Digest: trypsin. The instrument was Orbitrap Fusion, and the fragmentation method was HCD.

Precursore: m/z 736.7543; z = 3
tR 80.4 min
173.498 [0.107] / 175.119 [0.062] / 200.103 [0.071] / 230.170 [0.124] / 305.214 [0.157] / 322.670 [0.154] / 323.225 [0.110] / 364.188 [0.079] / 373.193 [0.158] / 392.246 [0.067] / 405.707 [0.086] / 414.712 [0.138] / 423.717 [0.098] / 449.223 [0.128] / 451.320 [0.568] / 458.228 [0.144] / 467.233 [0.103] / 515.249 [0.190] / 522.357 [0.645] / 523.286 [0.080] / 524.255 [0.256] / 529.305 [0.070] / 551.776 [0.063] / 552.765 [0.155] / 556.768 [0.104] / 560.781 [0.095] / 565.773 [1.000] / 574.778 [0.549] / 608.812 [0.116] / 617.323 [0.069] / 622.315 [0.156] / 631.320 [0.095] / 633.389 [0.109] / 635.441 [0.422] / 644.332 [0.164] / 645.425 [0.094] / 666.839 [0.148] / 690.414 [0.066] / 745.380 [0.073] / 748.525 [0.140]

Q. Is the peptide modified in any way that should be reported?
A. Yes - a TMTpro tag on the N-terminus and a TMTpro tag on K15.

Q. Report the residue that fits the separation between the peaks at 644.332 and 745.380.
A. The gap is 101.048, which matches threonine (T), residue mass 101.048.

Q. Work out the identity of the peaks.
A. 451.320 -> y1+ +K(tmtpro), 522.357 -> y2+ +A, 635.441 -> y3+ +L, 748.525 -> y4+ +L, 392.246 -> b1+ +(tmtpro)-S, 529.305 -> b2+ +H, 644.332 -> b3+ +D, 322.670 -> b3++, 745.380 -> b4+ +T, 373.193 -> b4++, 423.717 -> b5++ +T, 467.233 -> b6++ +S, 524.255 -> b7++ +N, 574.778 -> b8++ +T, 631.320 -> b9++ +L, 666.839 -> b10++ +A, 364.188 -> b4-H2O++, 414.712 -> b5-H2O++, 458.228 -> b6-H2O++, 515.249 -> b7-H2O++, 565.773 -> b8-H2O++, 622.315 -> b9-H2O++, 200.103 -> AQ internal, 305.214 -> whole tag

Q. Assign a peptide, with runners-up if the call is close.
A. (tmtpro)-SHDTTSNTLAQLLAK(tmtpro) - 0.99